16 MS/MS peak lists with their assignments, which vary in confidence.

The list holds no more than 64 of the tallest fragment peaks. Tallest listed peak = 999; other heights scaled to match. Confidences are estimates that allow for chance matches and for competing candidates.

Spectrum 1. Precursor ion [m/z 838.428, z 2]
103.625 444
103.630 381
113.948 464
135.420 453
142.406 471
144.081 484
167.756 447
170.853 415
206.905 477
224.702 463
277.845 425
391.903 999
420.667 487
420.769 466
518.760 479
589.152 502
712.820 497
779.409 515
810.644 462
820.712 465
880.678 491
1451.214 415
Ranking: no peptide assigned

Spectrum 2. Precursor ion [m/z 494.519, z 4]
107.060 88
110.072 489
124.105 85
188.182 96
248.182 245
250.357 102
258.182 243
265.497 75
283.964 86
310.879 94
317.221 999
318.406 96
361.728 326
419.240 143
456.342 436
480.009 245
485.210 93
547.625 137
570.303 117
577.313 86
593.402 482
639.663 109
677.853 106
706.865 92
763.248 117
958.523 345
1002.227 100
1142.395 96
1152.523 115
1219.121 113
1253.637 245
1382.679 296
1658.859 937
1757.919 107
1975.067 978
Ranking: unidentified

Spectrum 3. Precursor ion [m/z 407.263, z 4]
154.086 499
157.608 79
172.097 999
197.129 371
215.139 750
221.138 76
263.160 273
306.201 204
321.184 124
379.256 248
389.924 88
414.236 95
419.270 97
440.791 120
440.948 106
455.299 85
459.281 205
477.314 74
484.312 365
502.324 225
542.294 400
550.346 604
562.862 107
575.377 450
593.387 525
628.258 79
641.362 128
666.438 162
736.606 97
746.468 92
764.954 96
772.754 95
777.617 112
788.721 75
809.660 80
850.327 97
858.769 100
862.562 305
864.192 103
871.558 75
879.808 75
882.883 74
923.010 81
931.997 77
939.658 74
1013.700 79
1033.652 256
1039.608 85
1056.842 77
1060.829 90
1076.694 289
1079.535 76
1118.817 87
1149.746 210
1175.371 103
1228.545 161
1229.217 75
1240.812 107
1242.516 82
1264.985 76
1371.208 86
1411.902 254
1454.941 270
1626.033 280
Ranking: not identified

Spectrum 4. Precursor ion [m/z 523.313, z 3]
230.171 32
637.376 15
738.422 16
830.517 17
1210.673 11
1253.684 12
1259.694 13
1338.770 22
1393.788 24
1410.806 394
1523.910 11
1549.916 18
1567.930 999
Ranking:
* [TMT6plex]-NK[TMT6plex]ETSSSK[TMT6plex] [90%]
Annotated peaks: 637.376 [y4+]; 738.422 [y5+]; 830.517 [b3+]; 1567.930 [precursor+]; 230.171 [whole tag]

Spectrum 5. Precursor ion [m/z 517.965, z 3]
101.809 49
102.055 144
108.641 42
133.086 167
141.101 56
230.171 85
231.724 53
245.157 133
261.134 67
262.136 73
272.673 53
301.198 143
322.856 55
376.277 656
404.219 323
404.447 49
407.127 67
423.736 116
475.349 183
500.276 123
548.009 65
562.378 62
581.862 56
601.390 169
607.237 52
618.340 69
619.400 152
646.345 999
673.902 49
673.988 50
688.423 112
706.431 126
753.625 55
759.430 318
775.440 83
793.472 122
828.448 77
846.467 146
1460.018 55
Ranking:
* [TMT6plex]-C[Propionamide]IELSSGSVK[TMT6plex] [99%]
Annotated peaks: 376.277 [y1+]; 475.349 [y2+]; 562.378 [y3+]; 619.400 [y4+]; 706.431 [y5+]; 793.472 [y6+]; 404.219 [b1+]; 646.345 [b3+]; 759.430 [b4+]; 846.467 [b5+]; 601.390 [y4-H2O+]; 301.198 [y4-H2O++]; 688.423 [y5-H2O+]; 828.448 [b5-H2O+]; 102.055 [immonium E]; 230.171 [whole tag]

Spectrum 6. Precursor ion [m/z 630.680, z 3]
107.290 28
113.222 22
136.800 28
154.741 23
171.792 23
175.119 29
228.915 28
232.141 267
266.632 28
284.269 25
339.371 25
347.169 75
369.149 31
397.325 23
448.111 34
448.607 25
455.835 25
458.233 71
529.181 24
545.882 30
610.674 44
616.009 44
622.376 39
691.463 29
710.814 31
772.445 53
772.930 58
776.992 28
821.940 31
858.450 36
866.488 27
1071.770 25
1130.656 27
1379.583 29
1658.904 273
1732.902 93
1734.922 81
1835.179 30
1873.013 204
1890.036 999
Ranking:
* [TMT6plex]-MK[TMT6plex]QEPVRTDDGR [90%]
Annotated peaks: 175.119 [y1+]; 232.141 [y2+]; 347.169 [y3+]; 458.233 [y8++]; 772.445 [b9++]; 1658.904 [b10+]; 858.450 [b11++]; 1890.036 [precursor+]

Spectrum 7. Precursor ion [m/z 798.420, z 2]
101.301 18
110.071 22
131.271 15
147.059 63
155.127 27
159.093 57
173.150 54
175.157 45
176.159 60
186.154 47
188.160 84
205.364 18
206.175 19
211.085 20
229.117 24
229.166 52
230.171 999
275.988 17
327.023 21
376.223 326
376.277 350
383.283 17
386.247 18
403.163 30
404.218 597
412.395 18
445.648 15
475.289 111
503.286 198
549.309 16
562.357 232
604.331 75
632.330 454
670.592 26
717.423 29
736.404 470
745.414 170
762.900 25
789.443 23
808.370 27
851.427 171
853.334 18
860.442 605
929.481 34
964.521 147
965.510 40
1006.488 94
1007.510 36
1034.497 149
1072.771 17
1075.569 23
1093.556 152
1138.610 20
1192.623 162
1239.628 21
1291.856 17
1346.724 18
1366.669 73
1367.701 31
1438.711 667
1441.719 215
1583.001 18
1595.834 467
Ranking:
* [TMT6plex]-C[Propionamide]VELDC[Propionamide]WK[TMT6plex] [99%]
Annotated peaks: 376.277 [y1+]; 562.357 [y2+]; 736.404 [y3+]; 851.427 [y4+]; 964.521 [y5+]; 1093.556 [y6+]; 1192.623 [y7+]; 404.218 [b1+]; 503.286 [b2+]; 632.330 [b3+]; 745.414 [b4+]; 860.442 [b5+]; 1034.497 [b6+]; 376.223 [a1+]; 475.289 [a2+]; 604.331 [a3+]; 717.423 [a4+]; 1006.488 [a6+]; 1595.834 [precursor+]; 229.117 [internal-VE]; 403.163 [internal-LDC[Propionamide]]; 159.093 [immonium W]; 230.171 [whole tag]

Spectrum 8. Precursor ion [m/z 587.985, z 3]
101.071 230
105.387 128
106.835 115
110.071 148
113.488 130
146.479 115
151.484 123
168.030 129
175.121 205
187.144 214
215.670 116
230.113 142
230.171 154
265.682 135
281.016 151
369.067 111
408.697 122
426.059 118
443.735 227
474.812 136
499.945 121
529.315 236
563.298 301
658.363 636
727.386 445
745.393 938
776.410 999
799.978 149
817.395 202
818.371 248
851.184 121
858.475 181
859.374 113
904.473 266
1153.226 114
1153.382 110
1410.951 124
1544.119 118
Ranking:
* [TMT6plex]-EGLESLQGGVC[Propionamide]LTR [99%]
Annotated peaks: 175.121 [y1+]; 563.298 [y4+]; 776.410 [y7+]; 904.473 [y8+]; 529.315 [b3+]; 658.363 [b4+]; 745.393 [b5+]; 858.475 [b6+]; 443.735 [y8-H2O++]; 727.386 [b5-H2O+]; 101.071 [immonium Q]; 230.171 [whole tag]

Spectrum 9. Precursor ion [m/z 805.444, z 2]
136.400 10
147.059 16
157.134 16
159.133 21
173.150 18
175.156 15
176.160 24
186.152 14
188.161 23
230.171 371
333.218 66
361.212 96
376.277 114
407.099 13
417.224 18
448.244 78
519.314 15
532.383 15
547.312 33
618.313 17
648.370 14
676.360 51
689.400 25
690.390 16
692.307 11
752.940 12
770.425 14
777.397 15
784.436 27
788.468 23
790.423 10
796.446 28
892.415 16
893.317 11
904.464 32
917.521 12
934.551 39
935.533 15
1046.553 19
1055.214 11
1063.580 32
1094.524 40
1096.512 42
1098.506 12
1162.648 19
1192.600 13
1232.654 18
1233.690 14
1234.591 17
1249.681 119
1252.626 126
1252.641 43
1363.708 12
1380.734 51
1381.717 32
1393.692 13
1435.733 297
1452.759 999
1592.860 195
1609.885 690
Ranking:
* [TMT6plex]-MSVEEVC[Propionamide]RK[TMT6plex] [99%]
Annotated peaks: 376.277 [y1+]; 532.383 [y2+]; 1063.580 [y6+]; 1162.648 [y7+]; 1249.681 [y8+]; 361.212 [b1+]; 448.244 [b2+]; 547.312 [b3+]; 676.360 [b4+]; 904.464 [b6+]; 689.400 [y3-NH3+]; 788.468 [y4-NH3+]; 1046.553 [y6-NH3+]; 1232.654 [y8-NH3+]; 333.218 [a1+]; 519.314 [a3+]; 796.446 [precursor-H2O++]; 1609.885 [precursor+]; 230.171 [whole tag]

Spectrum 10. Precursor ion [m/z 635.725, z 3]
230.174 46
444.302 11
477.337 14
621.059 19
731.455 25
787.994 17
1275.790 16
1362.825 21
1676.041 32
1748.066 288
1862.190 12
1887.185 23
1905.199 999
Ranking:
* [TMT6plex]-TLVSPNK[TMT6plex]TETK[TMT6plex] [90%]
Annotated peaks: 1275.790 [y7+]; 1362.825 [y8+]; 787.994 [y10++]; 444.302 [b2+]

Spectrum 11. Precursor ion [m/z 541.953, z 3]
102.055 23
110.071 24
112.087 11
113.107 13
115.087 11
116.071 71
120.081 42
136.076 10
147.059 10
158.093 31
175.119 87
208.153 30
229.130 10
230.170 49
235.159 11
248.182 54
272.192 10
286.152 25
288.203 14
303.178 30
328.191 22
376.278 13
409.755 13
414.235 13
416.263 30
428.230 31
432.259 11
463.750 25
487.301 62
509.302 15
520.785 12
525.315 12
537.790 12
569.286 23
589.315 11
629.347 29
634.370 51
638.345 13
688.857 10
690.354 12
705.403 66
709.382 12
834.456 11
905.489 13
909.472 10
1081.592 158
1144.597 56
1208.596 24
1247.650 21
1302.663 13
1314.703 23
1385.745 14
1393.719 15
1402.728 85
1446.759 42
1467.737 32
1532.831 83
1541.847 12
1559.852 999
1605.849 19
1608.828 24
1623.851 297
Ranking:
* [TMT6plex]-M[Oxidation]RGEAEAFAIGAR [99%]
Annotated peaks: 175.119 [y1+]; 303.178 [y3+]; 416.263 [y4+]; 487.301 [y5+]; 634.370 [y6+]; 705.403 [y7+]; 834.456 [y8+]; 905.489 [y9+]; 1247.650 [y12+]; 569.286 [b8++]; 1208.596 [b9+]; 158.093 [y1-NH3+]; 229.130 [y2-NH3+]; 286.152 [y3-NH3+]; 1144.597 [b9-CH4SO+]; 1314.703 [b11-CH4SO+]; 1385.745 [b12-CH4SO+]; 1623.851 [precursor+]; 102.055 [immonium E]; 112.087 [immonium R-NH3]; 120.081 [immonium F]; 230.170 [whole tag]

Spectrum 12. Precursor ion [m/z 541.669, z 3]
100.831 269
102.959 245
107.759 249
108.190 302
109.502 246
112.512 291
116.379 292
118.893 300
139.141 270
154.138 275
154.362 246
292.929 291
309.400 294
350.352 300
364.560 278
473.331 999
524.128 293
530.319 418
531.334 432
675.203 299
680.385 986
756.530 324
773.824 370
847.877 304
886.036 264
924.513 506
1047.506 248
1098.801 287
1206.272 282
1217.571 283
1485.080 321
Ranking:
* [TMT6plex]-SLSYPFLLPK[TMT6plex] [90%]
Annotated peaks: 473.331 [y2+]; 680.385 [b4+]; 924.513 [b6+]

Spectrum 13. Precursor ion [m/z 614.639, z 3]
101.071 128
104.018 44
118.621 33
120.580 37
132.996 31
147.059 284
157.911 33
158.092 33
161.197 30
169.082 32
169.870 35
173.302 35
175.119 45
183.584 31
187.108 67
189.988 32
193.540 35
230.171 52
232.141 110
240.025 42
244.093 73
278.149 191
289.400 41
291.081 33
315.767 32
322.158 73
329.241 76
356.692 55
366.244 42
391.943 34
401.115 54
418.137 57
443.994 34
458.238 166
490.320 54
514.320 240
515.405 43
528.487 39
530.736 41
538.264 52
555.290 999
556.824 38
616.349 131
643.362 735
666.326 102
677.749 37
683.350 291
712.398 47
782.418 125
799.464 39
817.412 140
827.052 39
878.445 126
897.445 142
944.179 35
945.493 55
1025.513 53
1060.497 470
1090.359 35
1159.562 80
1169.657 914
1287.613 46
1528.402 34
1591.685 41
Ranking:
* [TMT6plex]-VGQEC[Propionamide]QDVQPPEGR [99%]
Annotated peaks: 175.119 [y1+]; 232.141 [y2+]; 458.238 [y4+]; 555.290 [y5+]; 278.149 [y5++]; 683.350 [y6+]; 782.418 [y7+]; 897.445 [y8+]; 1025.513 [y9+]; 329.241 [b1+]; 514.320 [b3+]; 643.362 [b4+]; 817.412 [b5+]; 1060.497 [b7+]; 1159.562 [b8+]; 1287.613 [b9+]; 158.092 [y1-NH3+]; 538.264 [y5-NH3+]; 666.326 [y6-NH3+]; 244.093 [internal-QD]; 418.137 [internal-C[Propionamide]QD]; 101.071 [immonium Q]; 230.171 [whole tag]

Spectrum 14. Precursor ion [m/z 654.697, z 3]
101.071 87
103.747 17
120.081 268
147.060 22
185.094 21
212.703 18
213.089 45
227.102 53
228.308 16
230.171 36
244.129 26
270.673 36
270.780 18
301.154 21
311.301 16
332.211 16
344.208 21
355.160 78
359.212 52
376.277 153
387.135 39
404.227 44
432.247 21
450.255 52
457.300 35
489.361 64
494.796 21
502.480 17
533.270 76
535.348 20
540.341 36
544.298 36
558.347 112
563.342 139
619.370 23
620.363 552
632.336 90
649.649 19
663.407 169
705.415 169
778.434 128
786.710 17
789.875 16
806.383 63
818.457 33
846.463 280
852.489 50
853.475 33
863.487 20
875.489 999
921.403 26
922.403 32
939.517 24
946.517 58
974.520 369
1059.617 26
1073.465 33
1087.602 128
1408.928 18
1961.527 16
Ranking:
* [TMT6plex]-GYLGPEQLPDC[Propionamide]LK[TMT6plex] [99%]
Annotated peaks: 376.277 [y1+]; 489.361 [y2+]; 663.407 [y3+]; 332.211 [y3++]; 778.434 [y4+]; 875.489 [y5+]; 494.796 [y6++]; 450.255 [b2+]; 563.342 [b3+]; 620.363 [b4+]; 846.463 [b6+]; 974.520 [b7+]; 1087.602 [b8+]; 432.247 [b2-H2O+]; 535.348 [a3+]; 946.517 [a7+]; 185.094 [internal-PD-CO]; 213.089 [internal-PD]; 227.102 [internal-PE]; 355.160 [internal-PEQ]; 387.135 [internal-PDC[Propionamide]]; 101.071 [immonium Q]; 230.171 [whole tag]

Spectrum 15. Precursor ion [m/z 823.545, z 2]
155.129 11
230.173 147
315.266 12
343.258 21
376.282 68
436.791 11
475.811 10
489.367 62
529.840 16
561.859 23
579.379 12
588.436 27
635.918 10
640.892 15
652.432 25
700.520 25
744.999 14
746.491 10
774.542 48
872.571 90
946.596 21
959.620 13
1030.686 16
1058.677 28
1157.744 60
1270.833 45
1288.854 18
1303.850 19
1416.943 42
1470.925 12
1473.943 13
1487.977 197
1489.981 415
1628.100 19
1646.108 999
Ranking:
* [TMT6plex]-LK[TMT6plex]GDSVVLK[TMT6plex] [99%]
Annotated peaks: 376.282 [y1+]; 489.367 [y2+]; 588.436 [y3+]; 774.542 [y5+]; 946.596 [y7+]; 1303.850 [y8+]; 652.432 [y8++]; 343.258 [b1+]; 700.520 [b2+]; 872.571 [b4+]; 436.791 [b4++]; 959.620 [b5+]; 1058.677 [b6+]; 529.840 [b6++]; 1157.744 [b7+]; 579.379 [b7++]; 1270.833 [b8+]; 635.918 [b8++]; 315.266 [a1+]; 1030.686 [a6+]; 1646.108 [precursor+]; 230.173 [whole tag]

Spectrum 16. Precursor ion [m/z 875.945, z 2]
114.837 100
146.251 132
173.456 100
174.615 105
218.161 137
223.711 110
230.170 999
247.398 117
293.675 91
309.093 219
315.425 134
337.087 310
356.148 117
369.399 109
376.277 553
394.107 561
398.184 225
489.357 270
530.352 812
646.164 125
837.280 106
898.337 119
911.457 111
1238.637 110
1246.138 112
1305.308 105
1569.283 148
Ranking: none found

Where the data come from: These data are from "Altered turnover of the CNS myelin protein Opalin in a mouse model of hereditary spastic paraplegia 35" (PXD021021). Derived from Mus musculus. Myelin purified from brain by sucrose gradient; acetone precipitation, DTT reduction, acrylamide alkylation, trypsin digestion, TMTsixplex labelling, OFFGEL fractionation (12 fractions), StageTip desalting; Easy-nLC C18 60 min gradient, Orbitrap Velos HCD top10. The enzyme used for digestion was trypsin. Acquisition was done on LTQ Orbitrap Velos. Fragment m/z values are singly charged equivalents where a charge could be assigned, and as recorded otherwise.